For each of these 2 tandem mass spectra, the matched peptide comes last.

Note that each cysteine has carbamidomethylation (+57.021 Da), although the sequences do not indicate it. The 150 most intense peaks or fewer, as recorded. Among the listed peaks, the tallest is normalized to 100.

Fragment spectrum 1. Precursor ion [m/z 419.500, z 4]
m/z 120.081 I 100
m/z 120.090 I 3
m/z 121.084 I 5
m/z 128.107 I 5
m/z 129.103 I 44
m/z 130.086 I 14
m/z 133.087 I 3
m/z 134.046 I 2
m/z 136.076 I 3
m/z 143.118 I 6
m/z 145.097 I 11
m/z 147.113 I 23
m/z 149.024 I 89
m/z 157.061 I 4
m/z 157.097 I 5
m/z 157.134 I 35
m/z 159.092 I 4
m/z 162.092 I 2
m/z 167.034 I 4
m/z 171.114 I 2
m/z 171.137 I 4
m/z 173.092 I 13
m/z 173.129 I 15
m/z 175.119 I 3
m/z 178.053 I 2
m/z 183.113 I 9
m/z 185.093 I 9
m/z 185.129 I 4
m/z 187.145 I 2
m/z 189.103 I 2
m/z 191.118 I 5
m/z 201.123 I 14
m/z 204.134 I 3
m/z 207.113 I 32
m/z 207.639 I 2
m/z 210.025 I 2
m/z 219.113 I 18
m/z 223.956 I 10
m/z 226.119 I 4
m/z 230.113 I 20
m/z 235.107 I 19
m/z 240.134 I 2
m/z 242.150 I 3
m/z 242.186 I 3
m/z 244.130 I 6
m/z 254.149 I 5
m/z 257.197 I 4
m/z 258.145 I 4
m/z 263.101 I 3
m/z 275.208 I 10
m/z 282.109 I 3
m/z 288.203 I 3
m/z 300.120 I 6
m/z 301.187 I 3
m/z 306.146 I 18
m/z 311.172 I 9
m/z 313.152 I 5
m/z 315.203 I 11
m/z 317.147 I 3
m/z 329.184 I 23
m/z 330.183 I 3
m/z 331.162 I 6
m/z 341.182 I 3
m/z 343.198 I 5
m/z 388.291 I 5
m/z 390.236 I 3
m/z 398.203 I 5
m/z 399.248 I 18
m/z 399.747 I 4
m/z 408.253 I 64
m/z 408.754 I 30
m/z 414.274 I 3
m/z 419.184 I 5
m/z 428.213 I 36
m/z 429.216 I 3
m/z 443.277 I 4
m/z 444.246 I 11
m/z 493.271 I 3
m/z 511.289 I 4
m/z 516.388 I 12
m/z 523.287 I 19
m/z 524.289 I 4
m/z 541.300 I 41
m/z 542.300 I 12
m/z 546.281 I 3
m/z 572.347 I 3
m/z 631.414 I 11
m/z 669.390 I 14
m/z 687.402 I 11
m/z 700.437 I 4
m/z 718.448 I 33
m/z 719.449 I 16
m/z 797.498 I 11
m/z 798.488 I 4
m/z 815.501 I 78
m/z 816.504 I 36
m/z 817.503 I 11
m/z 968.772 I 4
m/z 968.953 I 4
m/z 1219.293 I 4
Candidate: VTAGISFAIPSDKIKK
Match probability: 99%
Other contenders: none in contention
Cleavages seen: 9 of 15; Source protein: Serine protease HTRA1 (HTRA1, Q92743); Measured neutral mass: 1673.971 Da; Residues whose order the peaks leave open: V1-T2, A3-G4, I5-I9
Annotation: 120.081 -> immonium F, 121.084 -> immonium F isotope, 129.103 -> y1-H2O, 130.086 -> y1-NH3, 143.118 -> int GI-CO, 145.097 -> int TA-CO, 147.113 -> y1, 157.097 -> int PS-CO, 157.134 -> int AI-CO, 171.114 -> int GI, 173.092 -> int TA, 173.129 -> a2, 183.113 -> b2-H2O, 185.093 -> int PS, 185.129 -> int AI, 191.118 -> int FA-CO, 201.123 -> b2, 207.113 -> int SF-CO, 219.113 -> int FA, 230.113 -> int TAG, 235.107 -> int SF, 240.134 -> int GIS-H2O, 242.150 -> int AGI, 242.186 -> int KI, 244.130 -> int DK, 254.149 -> b3-H2O, 257.197 -> y2-H2O, 258.145 -> int GIS, 275.208 -> y2, 282.109 -> int PSD-H2O, 300.120 -> int PSD, 301.187 -> a4, 306.146 -> int SFA, 311.172 -> b4-H2O, 313.152 -> int SDK-H2O, 329.184 -> b4, 330.183 -> b4 isotope, 331.162 -> int SDK, 343.198 -> int TAGI, 388.291 -> y3, 399.248 -> y7-H2O++, 399.747 -> y7-H2O++ isotope, 408.253 -> y7++, 408.754 -> y7++ isotope, 428.213 -> int PSDK, 429.216 -> int PSDK isotope, 444.246 -> int SDKI, 511.289 -> b6-H2O, 516.388 -> y4, 541.300 -> int PSDKI, 542.300 -> int PSDKI isotope, 631.414 -> y5, 669.390 -> int PSDKIK, 700.437 -> y6-H2O, 718.448 -> y6, 719.449 -> y6 isotope, 815.501 -> y7, 816.504 -> y7 isotope, 817.503 -> y7 2nd isotope

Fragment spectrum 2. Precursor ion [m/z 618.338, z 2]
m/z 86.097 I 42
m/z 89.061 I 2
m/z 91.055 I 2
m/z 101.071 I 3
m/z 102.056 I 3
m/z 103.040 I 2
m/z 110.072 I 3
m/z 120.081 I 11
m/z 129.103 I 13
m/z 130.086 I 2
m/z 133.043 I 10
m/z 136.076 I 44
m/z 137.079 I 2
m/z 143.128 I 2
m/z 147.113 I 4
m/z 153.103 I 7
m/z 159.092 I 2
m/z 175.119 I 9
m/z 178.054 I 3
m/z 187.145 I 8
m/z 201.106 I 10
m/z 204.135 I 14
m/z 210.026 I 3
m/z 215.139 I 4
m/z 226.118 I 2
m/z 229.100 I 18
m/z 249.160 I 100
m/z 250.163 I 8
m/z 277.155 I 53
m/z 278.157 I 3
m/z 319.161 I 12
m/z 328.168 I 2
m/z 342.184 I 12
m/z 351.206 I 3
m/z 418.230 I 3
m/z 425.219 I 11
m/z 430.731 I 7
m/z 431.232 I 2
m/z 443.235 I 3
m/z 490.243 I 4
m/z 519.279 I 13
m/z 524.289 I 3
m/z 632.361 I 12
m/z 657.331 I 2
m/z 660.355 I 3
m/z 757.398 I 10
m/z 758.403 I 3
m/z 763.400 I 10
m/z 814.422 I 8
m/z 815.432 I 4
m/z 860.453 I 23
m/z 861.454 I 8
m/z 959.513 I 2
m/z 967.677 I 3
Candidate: YIVPMLTVDGK
Match probability: 99%
Other contenders: none in contention
Cleavages seen: 9 of 10; Source protein: Aldo-keto reductase family 1 member A1 (AKR1A1, P14550); Measured neutral mass: 1234.661 Da; Residues whose order the peaks leave open: Y1-I2
Annotation: 86.097 -> immonium L/I, 129.103 -> y1-H2O, 130.086 -> y1-NH3, 136.076 -> immonium Y, 137.079 -> immonium Y isotope, 147.113 -> y1, 187.145 -> int LT-CO, 201.106 -> int PM-CO, 204.135 -> y2, 215.139 -> int LT, 229.100 -> int PM, 249.160 -> a2, 250.163 -> a2 isotope, 277.155 -> b2, 278.157 -> b2 isotope, 319.161 -> y3, 328.168 -> int VPM, 342.184 -> int PML, 418.230 -> y4, 430.731 -> y8++, 431.232 -> y8++ isotope, 443.235 -> int PMLT, 519.279 -> y5, 632.361 -> y6, 657.331 -> int PMLTVD, 763.400 -> y7, 860.453 -> y8, 861.454 -> y8 isotope, 959.513 -> y9

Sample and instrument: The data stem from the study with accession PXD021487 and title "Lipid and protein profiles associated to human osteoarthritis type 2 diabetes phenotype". Species sampled: Homo sapiens. Cartilage proteins digested with trypsin; peptides trapped and separated on a PepMap C18 nano column (180 min acetonitrile gradient), Q Exactive positive mode DDA top-10; label-free quantification in Proteome Discoverer 2.2. Conditions of this sample: material: cartilage; clinical group: osteoarthritis. The protease here was trypsin. Fragment spectra were generated by HCD and measured on Q Exactive.